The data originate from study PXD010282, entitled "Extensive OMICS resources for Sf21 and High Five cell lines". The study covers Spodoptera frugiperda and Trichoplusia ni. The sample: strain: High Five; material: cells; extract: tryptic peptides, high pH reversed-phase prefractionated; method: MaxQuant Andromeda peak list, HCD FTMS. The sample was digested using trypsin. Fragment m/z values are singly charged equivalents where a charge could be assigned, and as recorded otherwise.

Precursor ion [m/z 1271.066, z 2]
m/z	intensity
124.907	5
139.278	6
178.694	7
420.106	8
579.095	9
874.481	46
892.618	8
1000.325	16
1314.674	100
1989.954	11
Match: (+42.01)-M(+15.99)DDFGDNFVQPEVDPAAEFLAR
P(correct): 60%
Alternative assignments: none
Peak assignments:
y8: 874.481
y12: 1314.674
b3: 420.106
b8: 1000.325